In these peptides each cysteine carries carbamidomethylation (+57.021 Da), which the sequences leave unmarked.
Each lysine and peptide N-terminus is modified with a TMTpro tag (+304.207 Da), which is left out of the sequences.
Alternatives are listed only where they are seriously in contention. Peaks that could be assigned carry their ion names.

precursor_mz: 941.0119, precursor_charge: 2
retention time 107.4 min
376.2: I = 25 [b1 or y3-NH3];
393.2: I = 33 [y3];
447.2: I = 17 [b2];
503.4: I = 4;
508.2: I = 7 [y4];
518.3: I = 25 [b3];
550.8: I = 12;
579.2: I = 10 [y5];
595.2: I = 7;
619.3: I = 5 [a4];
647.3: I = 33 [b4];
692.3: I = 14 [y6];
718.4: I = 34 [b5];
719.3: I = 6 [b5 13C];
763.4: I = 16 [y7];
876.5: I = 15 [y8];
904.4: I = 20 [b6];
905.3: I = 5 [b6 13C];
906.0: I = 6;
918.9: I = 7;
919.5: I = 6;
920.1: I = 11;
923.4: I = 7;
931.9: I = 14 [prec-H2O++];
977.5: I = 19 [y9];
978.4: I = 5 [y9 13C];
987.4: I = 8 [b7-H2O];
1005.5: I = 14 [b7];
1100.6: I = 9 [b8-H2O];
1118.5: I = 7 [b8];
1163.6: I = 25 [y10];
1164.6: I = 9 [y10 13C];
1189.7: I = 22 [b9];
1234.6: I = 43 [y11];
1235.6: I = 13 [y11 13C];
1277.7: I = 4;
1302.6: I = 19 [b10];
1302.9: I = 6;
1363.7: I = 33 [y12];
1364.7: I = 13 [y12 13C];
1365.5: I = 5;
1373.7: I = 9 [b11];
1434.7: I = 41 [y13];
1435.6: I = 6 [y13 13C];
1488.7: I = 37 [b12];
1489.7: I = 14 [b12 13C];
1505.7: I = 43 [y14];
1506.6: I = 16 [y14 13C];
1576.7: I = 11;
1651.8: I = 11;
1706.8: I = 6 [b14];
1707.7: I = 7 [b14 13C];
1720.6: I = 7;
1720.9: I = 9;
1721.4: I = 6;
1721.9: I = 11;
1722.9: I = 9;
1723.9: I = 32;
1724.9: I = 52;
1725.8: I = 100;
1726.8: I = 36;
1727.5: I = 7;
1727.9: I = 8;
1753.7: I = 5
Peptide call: AAAEAWTLALADAFR (confidence 99%)
Mods: only the fixed ones
Elemental formula: C80[13C]7H134N20[15N]2O24
Theoretical neutral mass: 1880.0117 Da
Error: -1.3 ppm
Bond coverage: 13 of 14
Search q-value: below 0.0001
Source protein: L-fuco-beta-pyranose dehydrogenase (KY5_0904c, A0A291Q2T6)
Position in protein: 163-177
Protein's organism: Streptomyces formicae
Neutral mass: 1880.009 Da
Residues whose order the peaks leave open: A13-F14

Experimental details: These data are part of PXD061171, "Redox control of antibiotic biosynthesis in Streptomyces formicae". Taxon: Streptomyces formicae. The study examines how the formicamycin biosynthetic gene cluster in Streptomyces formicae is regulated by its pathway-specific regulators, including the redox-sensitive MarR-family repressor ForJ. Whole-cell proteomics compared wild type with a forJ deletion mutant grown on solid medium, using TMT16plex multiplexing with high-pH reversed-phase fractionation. The sample: material: whole-cell biomass; medium: SFM agar; time: 5 days growth. The proteins underwent trypsin digestion. Instrument: Orbitrap Eclipse, CID. Fragments were measured at unit resolution, so match them within 0.5 m/z.